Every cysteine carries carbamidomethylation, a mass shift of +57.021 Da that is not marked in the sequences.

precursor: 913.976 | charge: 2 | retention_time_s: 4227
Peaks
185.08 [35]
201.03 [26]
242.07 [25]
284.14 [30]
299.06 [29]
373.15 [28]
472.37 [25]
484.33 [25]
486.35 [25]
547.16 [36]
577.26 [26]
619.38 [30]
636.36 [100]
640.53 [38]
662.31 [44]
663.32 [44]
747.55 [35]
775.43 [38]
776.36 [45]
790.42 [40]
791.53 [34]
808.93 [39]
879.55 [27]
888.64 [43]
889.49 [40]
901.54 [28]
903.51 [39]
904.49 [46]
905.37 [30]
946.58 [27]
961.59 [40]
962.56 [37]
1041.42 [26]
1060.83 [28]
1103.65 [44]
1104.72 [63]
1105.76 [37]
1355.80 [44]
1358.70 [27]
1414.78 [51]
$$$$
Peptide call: NIANPTAMLLSASNMLR[+10.0083]
Posterior probability: 0.30
Lower-ranked matches: something else, 0.70
Measured neutral mass: 1825.937 Da
Ions assigned:
185.08 → y1 +R[+10.0083]
901.54 → y8
1414.78 → y13
299.06 → b3 +NIA

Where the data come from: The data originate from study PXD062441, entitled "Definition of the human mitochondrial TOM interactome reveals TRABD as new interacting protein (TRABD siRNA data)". Taxonomy: Homo sapiens. Conditions of this sample: strain: HEK293 Flp-In T-REx; material: whole cell lysate; medium: SILAC DMEM high glucose with 10% dialyzed FBS; time: 72 h after siRNA transfection; silac mix: TRABD siRNA versus non-targeting siRNA. Protease: trypsin. MS2 spectra: HCD, acquired on Orbitrap Ascend. Fragment tolerance: 0.5 m/z.